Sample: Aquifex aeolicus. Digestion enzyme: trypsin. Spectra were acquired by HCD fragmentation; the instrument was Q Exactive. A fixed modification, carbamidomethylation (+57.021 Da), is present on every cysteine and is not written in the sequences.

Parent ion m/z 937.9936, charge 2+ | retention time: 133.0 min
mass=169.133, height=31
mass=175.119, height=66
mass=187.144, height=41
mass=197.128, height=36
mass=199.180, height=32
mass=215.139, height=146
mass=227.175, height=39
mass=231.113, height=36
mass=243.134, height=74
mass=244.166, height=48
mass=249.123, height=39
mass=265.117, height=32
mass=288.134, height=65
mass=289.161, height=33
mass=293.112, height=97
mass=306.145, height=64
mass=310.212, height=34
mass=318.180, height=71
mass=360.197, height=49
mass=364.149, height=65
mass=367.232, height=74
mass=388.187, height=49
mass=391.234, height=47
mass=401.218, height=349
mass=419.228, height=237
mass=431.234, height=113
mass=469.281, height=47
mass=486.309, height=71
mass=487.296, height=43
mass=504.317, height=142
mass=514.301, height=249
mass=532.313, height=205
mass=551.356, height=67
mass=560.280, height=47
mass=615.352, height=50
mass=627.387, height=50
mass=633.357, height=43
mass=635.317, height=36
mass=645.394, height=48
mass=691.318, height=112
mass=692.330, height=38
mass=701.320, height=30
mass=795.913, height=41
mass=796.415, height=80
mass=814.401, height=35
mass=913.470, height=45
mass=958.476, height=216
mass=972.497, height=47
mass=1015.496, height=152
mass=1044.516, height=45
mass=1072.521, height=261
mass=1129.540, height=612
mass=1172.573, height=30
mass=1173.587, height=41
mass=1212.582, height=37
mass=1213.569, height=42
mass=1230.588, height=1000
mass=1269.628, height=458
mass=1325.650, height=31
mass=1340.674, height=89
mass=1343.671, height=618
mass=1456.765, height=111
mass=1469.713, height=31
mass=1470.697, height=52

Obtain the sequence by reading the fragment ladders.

Taking the precursor at m/z 937.9936 with its charge of 2+, we get a neutral mass of 1873.973 Da.

y ions, from the C-terminus, starting at water plus a proton (19.018):
y1 175.119: +156.101 = R
y2 289.161: +114.042 = N
y3 360.197: +71.036 = A
y4 431.234: +71.037 = A
y5 560.280: +129.046 = E
y6 691.318: +131.038 = M
y 958.476: +267.158 = a gap that this step does not resolve
y 1015.496: +57.020 = G
y 1072.521: +57.025 = G
y 1129.540: +57.019 = G
y 1230.588: +101.048 = T
y 1343.671: +113.083 = L/I
y 1456.765: +113.094 = L/I
What remains between the final y ion and the whole peptide (MH+)? 418.21 = a gap that this step does not resolve

b ladder (N-terminus first), start = proton (1.007):
b 318.180: +317.173 = a gap that this step does not resolve
b 419.228: +101.048 = T
b 532.313: +113.085 = L/I
b 645.394: +113.081 = L/I

Putting the steps together: <317.173>TLLTGGG<267.158>MEAANR. This is not a full sequence. Leu and Ile weigh the same, so both are written L.

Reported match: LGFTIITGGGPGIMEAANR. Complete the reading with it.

- LGF: calculated 317.174, observed 317.173
- PGI: calculated 267.158, observed 267.158
The peptide's calculated mass is 1873.972 Da.

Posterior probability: 0.99
Assigned peaks: 1230.588 is y13; 1343.671 is y14; 1129.540 is y12; 401.218 is b4-H2O; 1072.521 is y11; 514.301 is b5-H2O; 419.228 is b4; 958.476 is y9; 532.313 is b5; 1015.496 is y10; 215.139 is TI internal; 504.317 is a5; 431.234 is y4; 691.318 is y6; 1456.765 is y15; 318.180 is b3; 175.119 is y1; 288.134 is GFT-H2O internal; 306.145 is GFT internal; 627.387 is b6-H2O; 360.197 is y3; 645.394 is b6; 560.280 is y5; 391.234 is a4; 1213.569 is y13-NH3; 187.144 is TI-CO internal; 249.123 is FT internal; 227.175 is II internal; 1212.582 is y13-H2O; 197.128 is TI-H2O internal; 231.113 is FT-H2O internal; 289.161 is y2; 199.180 is II-CO internal; 1325.650 is y14-H2O
Another precursor seems to contribute: EIYEAPGAMVLYEAYR (2+), giving 243.134 is b2; 701.320 is y5; 913.470 is y7; 1044.516 is y8; 1172.573 is y10; 1269.628 is y11; 1469.713 is y13